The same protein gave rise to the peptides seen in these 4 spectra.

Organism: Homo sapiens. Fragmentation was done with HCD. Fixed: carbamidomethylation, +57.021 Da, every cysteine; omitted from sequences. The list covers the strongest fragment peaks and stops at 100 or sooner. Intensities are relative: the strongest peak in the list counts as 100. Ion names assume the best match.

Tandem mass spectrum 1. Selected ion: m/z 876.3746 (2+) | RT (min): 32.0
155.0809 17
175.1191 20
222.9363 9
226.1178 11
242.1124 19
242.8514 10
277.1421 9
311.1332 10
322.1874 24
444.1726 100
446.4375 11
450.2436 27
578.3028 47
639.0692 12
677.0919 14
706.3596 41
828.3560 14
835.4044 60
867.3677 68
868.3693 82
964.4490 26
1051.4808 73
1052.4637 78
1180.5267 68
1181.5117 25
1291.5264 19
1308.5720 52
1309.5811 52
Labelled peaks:
155.0809	b2
175.1191	y1
242.1124	b3
311.1332	b4-H2O
322.1874	y2
444.1726	b5
450.2436	y3
578.3028	y4
706.3596	y5
835.4044	y6
867.3677	prec-H2O^2
964.4490	y7
1051.4808	y8
1180.5267	y9
1308.5720	y10
1309.5811	y10 M+1
Leading candidate: PGSSDQESEEQQQFR
How sure: 0.99

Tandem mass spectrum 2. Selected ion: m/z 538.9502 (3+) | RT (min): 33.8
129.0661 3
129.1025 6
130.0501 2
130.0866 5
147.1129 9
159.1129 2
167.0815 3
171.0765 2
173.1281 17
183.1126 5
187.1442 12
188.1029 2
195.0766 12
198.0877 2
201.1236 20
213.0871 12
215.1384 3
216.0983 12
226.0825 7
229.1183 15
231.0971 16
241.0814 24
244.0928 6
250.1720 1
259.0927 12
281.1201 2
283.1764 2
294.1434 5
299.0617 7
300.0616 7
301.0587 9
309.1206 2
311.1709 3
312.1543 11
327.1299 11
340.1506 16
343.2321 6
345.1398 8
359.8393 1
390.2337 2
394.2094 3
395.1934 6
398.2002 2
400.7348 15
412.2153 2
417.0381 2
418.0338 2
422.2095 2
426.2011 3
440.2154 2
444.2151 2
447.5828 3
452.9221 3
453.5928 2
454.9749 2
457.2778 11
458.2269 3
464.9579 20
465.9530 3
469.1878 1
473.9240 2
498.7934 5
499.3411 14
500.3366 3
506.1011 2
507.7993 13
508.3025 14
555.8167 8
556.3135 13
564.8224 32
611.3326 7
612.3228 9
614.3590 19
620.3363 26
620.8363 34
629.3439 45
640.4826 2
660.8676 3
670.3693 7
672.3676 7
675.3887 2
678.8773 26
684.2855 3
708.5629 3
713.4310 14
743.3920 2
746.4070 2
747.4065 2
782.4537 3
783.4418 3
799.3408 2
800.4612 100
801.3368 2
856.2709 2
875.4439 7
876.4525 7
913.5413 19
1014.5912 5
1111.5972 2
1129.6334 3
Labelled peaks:
129.1025	y1-H2O
130.0866	y1-NH3
147.1129	y1
173.1281	internal-IS-CO
183.1126	internal-IS-H2O
187.1442	internal-TI-CO
188.1029	internal-NT-CO
198.0877	internal-NT-H2O
201.1236	internal-IS
215.1384	internal-TI
216.0983	internal-NT
226.0825	internal-EN-H2O
229.1183	internal-EV
231.0971	a2
241.0814	b2-H2O
244.0928	internal-EN
250.1720	y4^2
259.0927	b2
327.1299	internal-ENT-H2O
340.1506	b3-H2O
343.2321	y3
345.1398	internal-ENT
400.7348	y7^2
452.9221	y12^3
457.2778	y8^2
458.2269	internal-ENTI
469.1878	b4-H2O
498.7934	y9-H2O^2
499.3411	y4
507.7993	y9^2
508.3025	y9^2 M+1
555.8167	y10-H2O^2
556.3135	y10-NH3^2
564.8224	y10^2
614.3590	y5
620.3363	y11-H2O^2
620.8363	y11-NH3^2
629.3439	y11^2
670.3693	y12-NH3^2
678.8773	y12^2
684.2855	b6-H2O
713.4310	y6
743.3920	y13^2
782.4537	y7-H2O
783.4418	y7-NH3
800.4612	y7
913.5413	y8
1014.5912	y9
1111.5972	y10-NH3
Leading candidate: EEVENTISVDRPVK
How sure: 0.99

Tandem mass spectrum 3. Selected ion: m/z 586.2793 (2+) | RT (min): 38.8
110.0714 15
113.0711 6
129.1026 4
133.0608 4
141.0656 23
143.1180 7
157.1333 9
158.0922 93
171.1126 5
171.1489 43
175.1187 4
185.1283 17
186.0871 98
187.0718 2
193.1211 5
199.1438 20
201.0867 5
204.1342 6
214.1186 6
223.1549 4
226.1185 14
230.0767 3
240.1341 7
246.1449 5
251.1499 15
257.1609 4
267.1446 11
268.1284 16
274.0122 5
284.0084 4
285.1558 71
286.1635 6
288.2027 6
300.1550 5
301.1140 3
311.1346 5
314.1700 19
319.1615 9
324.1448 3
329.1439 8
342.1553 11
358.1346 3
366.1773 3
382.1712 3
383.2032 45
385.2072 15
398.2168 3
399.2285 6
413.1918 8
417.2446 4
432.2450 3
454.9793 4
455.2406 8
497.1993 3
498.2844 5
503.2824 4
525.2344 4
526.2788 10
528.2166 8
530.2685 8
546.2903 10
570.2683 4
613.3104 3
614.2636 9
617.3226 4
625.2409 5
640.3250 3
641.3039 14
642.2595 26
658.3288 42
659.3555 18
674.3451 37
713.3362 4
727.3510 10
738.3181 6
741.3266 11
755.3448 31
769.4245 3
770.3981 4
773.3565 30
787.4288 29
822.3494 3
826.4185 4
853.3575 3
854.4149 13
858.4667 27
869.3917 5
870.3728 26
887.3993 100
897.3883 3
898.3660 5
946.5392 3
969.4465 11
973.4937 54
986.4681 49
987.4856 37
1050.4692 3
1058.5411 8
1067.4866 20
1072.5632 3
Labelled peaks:
110.0714	Imm-H
133.0608	y1
143.1180	internal-AV-CO
158.0922	a2
171.1126	internal-AV
186.0871	b2
187.0718	internal-DA
214.1186	internal-VN
223.1549	internal-HL-CO
230.0767	internal-ND
246.1449	y2
251.1499	internal-HL
257.1609	a3
267.1446	b3-H2O
268.1284	b3-NH3
285.1558	b3
301.1140	internal-NDA
329.1439	internal-VND
342.1553	internal-GFH
358.1346	internal-NDAG
366.1773	y3-NH3
382.1712	b4-NH3
383.2032	y3
398.2168	internal-FHL
413.1918	internal-AGFH
455.2406	internal-GFHL
497.1993	b5-NH3
530.2685	y4
570.2683	y5-NH3
641.3039	y6-NH3
658.3288	y6
755.3448	y7-H2O
773.3565	y7
869.3917	y8-H2O
870.3728	y8-NH3
887.3993	y8
969.4465	y9-NH3
986.4681	y9
Leading candidate: NAVNDAGFHLN
How sure: 0.99

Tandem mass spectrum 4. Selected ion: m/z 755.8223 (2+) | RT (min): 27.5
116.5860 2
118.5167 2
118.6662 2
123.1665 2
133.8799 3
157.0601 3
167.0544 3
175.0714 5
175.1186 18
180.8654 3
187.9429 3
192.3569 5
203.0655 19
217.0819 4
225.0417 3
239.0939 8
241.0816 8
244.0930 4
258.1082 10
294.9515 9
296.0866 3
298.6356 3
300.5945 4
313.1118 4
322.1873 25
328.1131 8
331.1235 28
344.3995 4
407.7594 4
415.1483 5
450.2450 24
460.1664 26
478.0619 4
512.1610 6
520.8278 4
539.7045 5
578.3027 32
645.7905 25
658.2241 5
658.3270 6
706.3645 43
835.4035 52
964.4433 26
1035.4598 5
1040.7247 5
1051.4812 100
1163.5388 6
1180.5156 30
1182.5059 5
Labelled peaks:
175.0714	a2
175.1186	y1
203.0655	b2
217.0819	internal-ES
244.0930	internal-DQ
258.1082	internal-QE
313.1118	b3-H2O
322.1873	y2
331.1235	b3
450.2450	y3
460.1664	b4
578.3027	y4
645.7905	y10-H2O^2
658.2241	b6-H2O
706.3645	y5
835.4035	y6
964.4433	y7
1051.4812	y8
1180.5156	y9
Leading candidate: SDQESEEQQQFR
How sure: 0.99

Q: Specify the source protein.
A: Calpain-3 (CAPN3, P20807).

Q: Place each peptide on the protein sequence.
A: EEVENTISVDRPVK (582-595), PGSSDQESEEQQQFR (641-655), SDQESEEQQQFR (644-655), NAVNDAGFHLN (749-759).

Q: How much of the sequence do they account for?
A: They account for 40 of the protein's 821 residues (5%).